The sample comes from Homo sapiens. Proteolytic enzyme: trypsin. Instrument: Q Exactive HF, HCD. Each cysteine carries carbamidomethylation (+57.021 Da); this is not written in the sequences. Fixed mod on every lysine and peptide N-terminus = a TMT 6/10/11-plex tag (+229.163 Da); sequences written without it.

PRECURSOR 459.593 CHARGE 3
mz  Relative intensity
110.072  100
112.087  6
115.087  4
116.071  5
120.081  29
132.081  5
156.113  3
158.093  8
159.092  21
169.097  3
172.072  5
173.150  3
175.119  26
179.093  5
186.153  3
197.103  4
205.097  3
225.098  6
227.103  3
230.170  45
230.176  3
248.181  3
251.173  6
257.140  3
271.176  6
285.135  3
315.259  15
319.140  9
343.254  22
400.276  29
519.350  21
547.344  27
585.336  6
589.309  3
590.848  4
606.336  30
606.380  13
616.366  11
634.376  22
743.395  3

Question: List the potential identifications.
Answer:
1. LGFSHFGNIR (prob. 99%)

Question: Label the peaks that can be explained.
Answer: 110.072 immonium H, 230.170 whole tag, 606.336 y5, 400.276 b2, 120.081 immonium F, 547.344 b3, 175.119 y1, 343.254 b1, 634.376 b4, 519.350 a3, 315.259 a1, 606.380 a4, 616.366 b4-H2O, 319.140 FGN internal, 158.093 y1-NH3, 225.098 SH internal, 271.176 y2-NH3, 112.087 immonium R-NH3, 172.072 GN internal, 197.103 SH-CO internal, 205.097 GF internal, 257.140 HF-CO internal, 743.395 y6, 589.309 y5-NH3, 285.135 HF internal

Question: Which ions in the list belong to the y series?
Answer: y1, y5 and y6.

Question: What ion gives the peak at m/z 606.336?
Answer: m/z 606.336, ion y5, the last 5 residues (FGNIR), charge 1+.

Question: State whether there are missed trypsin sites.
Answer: None.

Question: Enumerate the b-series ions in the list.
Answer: b1, b2, b3 and b4.